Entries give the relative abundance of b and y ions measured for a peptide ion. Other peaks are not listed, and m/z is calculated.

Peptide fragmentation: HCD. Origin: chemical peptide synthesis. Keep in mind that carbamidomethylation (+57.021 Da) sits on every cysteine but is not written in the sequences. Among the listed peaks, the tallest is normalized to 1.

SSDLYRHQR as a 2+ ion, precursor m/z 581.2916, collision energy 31
175.119/0.42 y1,
290.098/0.14 b3,
298.672/0.06 y4(2+),
303.178/0.10 y2,
436.746/1.00 y6(2+),
440.236/0.16 y3,
494.260/0.09 y7(2+),
722.347/0.08 b6,
859.406/0.09 b7,
987.464/0.20 b8

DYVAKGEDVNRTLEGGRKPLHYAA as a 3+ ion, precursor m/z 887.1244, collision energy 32
279.098/0.71 b2,
378.166/0.42 b3,
449.203/0.07 b4,
461.214/0.06 y4,
891.492/0.23 y16(2+),
949.006/0.10 y17(2+),
1013.527/0.09 y18(2+),
1042.038/1.00 y19(2+),
1069.590/0.06 y10,
1106.085/0.47 y20(2+),
1141.604/0.79 y21(2+),
1168.609/0.07 b21(2+),
1191.138/0.10 y22(2+)

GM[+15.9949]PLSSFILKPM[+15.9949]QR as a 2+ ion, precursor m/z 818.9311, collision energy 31
175.119/0.18 y1,
205.064/0.28 b2,
302.117/0.07 b3,
303.178/0.04 y2,
415.201/0.14 b4,
502.233/0.05 b5,
547.266/0.62 y4,
568.318/0.05 y9(2+),
611.834/0.18 y10(2+),
675.361/0.34 y5,
716.903/1.00 y12(2+),
736.333/0.04 b7,
788.445/0.40 y6,
901.529/0.20 y7,
962.502/0.04 b9,
1048.597/0.18 y8,
1135.629/0.21 y9,
1222.661/0.37 y10,
1335.745/0.03 y11,
1432.798/0.16 y12

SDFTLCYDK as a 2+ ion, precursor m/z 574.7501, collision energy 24
147.113/0.12 y1,
203.066/0.50 b2,
262.140/0.12 y2,
350.135/0.15 b3,
425.203/0.08 y3,
451.182/0.20 b4,
473.721/0.38 y7(2+),
585.234/0.52 y4,
698.318/0.71 y5,
799.365/1.00 y6,
946.434/0.73 y7

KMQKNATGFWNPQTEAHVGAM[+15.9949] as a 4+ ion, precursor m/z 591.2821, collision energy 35
166.053/1.00 y1,
237.090/0.12 y2,
260.143/0.05 b2,
294.112/0.09 y3,
388.201/0.09 b3,
393.180/0.13 y4,
398.203/0.03 b10(3+),
430.226/0.02 b8(2+),
468.568/0.09 b12(3+),
503.761/0.13 b9(2+),
516.296/0.07 b4,
528.743/0.21 y10(2+),
530.239/0.11 y5,
596.800/0.08 b10(2+),
601.276/0.15 y6,
653.822/0.37 b11(2+),
701.376/0.04 b6,
702.348/0.04 b12(2+),
730.319/0.11 y7,
802.424/0.03 b7,
831.367/0.30 y8,
831.372/0.30 y15(2+),
859.445/0.03 b8,
1006.514/0.06 b9,
1056.478/0.02 y10,
1192.593/0.02 b10

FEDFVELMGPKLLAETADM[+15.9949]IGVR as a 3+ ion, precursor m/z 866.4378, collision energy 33
175.119/0.59 y1,
277.118/0.59 b2,
331.209/0.18 y3,
392.145/1.00 b3,
591.328/0.24 y5,
706.355/0.30 y6,
765.421/0.17 y14(2+),
777.392/0.33 y7,
793.932/0.29 y15(2+),
859.452/0.27 y16(2+),
878.440/0.35 y8,
980.516/0.53 y18(2+),
1007.483/0.27 y9,
1030.050/0.24 y19(2+),
1078.520/0.36 y10,
1103.584/0.31 y20(2+),
1161.098/0.39 y21(2+),
1191.604/0.25 y11,
1304.688/0.19 y12

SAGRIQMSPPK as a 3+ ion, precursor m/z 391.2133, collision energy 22
147.113/0.04 y1,
159.076/0.11 b2,
171.113/0.01 y3(2+),
244.166/0.03 y2,
307.174/0.01 b6(2+),
341.218/0.09 y3,
372.695/0.01 b7(2+),
416.211/0.01 b8(2+),
428.250/0.05 y4,
507.282/1.00 y9(2+),
542.800/0.32 y10(2+),
559.291/0.03 y5,
613.342/0.03 b6,
744.382/0.01 b7

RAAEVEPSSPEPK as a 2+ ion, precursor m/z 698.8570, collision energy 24
147.113/0.02 y1,
244.166/1.00 y2,
428.225/0.06 b4,
470.261/0.15 y4,
527.294/0.03 b5,
557.293/0.03 y5,
656.336/0.33 b6,
741.378/0.31 y7,
840.421/0.05 b8,
870.420/0.03 y8,
927.453/0.22 b9,
969.489/0.07 y9,
1153.548/0.96 b11,
1240.606/0.02 y12

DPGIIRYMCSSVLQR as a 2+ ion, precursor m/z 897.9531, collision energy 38
175.119/0.26 y1,
213.087/0.02 b2,
270.108/0.09 b3,
416.262/0.04 y3,
689.394/0.04 y6,
815.441/0.03 b7,
840.440/1.00 y14(2+),
849.425/0.05 y7,
980.465/0.07 y8,
1143.529/0.12 y9

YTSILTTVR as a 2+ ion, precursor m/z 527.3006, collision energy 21
175.119/0.02 y1,
265.118/0.58 b2,
274.187/0.02 y2,
295.187/0.01 y5(2+),
351.729/0.01 y6(2+),
352.150/0.05 b3,
375.235/0.07 y3,
395.245/0.04 y7(2+),
445.769/0.04 y8(2+),
465.234/0.07 b4,
476.283/0.32 y4,
578.318/0.05 b5,
589.367/0.49 y5,
679.366/0.01 b6,
702.451/0.15 y6,
780.414/0.01 b7,
789.483/1.00 y7,
890.531/0.11 y8

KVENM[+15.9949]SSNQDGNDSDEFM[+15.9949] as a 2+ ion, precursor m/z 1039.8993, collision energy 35
166.053/0.94 y1,
228.171/0.04 b2,
313.122/1.00 y2,
357.213/0.11 b3,
442.164/0.02 y3,
471.256/0.03 b4,
517.732/0.01 b9(2+),
557.191/0.03 y4,
575.246/0.01 b10(2+),
603.756/0.01 b11(2+),
618.292/0.05 b5,
644.223/0.04 y5,
705.324/0.05 b6,
718.291/0.02 b13(2+),
759.250/0.01 y6,
761.807/0.01 b14(2+),
792.356/0.05 b7,
819.321/0.01 b15(2+),
906.399/0.07 b8,
930.315/0.02 y8,
1034.457/0.05 b9,
1045.342/0.01 y9,
1149.484/0.06 b10,
1173.400/0.01 y10,
1206.505/0.01 b11,
1320.548/0.02 b12,
1435.575/0.01 b13

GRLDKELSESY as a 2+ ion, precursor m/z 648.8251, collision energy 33
182.081/0.68 y1,
214.130/0.10 b2,
269.113/1.00 y2,
285.672/0.01 b5(2+),
327.214/0.04 b3,
350.193/0.14 b6(2+),
398.156/0.04 y3,
406.735/0.21 b7(2+),
442.241/0.54 b4,
450.251/0.24 b8(2+),
485.188/0.04 y4,
514.772/0.36 b9(2+),
558.288/0.43 b10(2+),
570.336/0.23 b5,
598.272/0.02 y5,
620.314/0.01 y10(2+),
699.378/0.42 b6,
727.314/0.01 y6,
812.462/0.34 b7,
855.409/0.03 y7,
899.495/0.15 b8,
1028.537/0.28 b9,
1083.520/0.01 y9,
1115.569/0.04 b10

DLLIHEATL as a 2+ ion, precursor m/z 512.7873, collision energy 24
132.102/1.00 y1,
229.118/0.65 b2,
233.150/0.60 y2,
342.202/0.25 b3,
396.716/0.10 b7(2+),
398.732/0.15 y7(2+),
447.240/0.32 b8(2+),
455.274/0.10 y8(2+),
455.286/0.10 b4,
570.288/0.21 y5,
592.345/0.09 b5,
683.372/0.50 y6,
721.388/0.09 b6,
792.425/0.59 b7,
796.456/0.90 y7,
893.473/0.96 b8